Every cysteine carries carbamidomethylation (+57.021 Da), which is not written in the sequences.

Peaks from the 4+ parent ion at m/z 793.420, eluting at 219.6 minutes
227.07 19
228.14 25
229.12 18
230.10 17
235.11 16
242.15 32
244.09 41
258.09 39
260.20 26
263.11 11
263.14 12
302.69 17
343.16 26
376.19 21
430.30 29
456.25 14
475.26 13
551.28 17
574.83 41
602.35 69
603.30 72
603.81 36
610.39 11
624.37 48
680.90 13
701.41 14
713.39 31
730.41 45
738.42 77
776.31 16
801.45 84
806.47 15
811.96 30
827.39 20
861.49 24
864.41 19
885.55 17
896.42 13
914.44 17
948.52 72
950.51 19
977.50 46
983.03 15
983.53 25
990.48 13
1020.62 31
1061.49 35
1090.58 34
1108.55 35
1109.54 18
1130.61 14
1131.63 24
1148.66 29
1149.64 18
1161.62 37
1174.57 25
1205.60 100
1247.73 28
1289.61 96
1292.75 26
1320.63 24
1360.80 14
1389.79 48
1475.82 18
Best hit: KLWHQLTLQVLDFVQDPCFAQGDGLIK selected as M+1
Confidence: 0.90
Modifications: only the fixed ones
Chemical formula: C146H225N37O40S
Monoisotopic mass: 3168.6430 Da
Matched intensity: 63%
Cleavages seen: 16 of 26
From protein: 26S proteasome non-ATPase regulatory subunit 13 (PSMD13, Q9UNM6)
Position in protein: 32-58
Neutral mass: 3169.651 Da (M+1 peak)
Ions assigned: 260.20 (y2), 430.30 (y4), 602.35 (y6), 730.41 (y7), 801.45 (y8), 948.52 (y9), 1108.55 (y10), 1205.60 (y11), 603.30 (y11 2+), 1320.63 (y12), 806.47 (b6), 1148.66 (b9), 574.83 (b9 2+), 1247.73 (b10), 624.37 (b10 2+), 1360.80 (b11), 680.90 (b11 2+), 738.42 (b12 2+), 811.96 (b13 2+), 861.49 (b14 2+), 983.03 (b16 2+), 713.39 (y7-NH3), 896.42 (y16-H2O 2+), 1131.63 (b9-NH3), 228.14 (internal-QV), 229.12 (internal-LD), 230.10 (internal-PC-CO), 242.15 (internal-QL), 244.09 (internal-QD), 258.09 (internal-PC), 343.16 (internal-VQD), 376.19 (internal-LDF), 456.25 (internal-QVLD), 475.26 (internal-VLDF), 983.53 (b16 2+ iso1)

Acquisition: Taxon: Homo sapiens. Experimental condition: strain: OVISE; material: cultured cells; genotype: ARID1A mutant with tet-inducible wild-type ARID1A; treatment: doxycycline (ARID1A induction); dose: 1 µg/ml; time: 96 h; medium: RPMI 1640 with 10% fetal calf serum. Proteins were subjected to digestion with trypsin. The fragmentation method was HCD.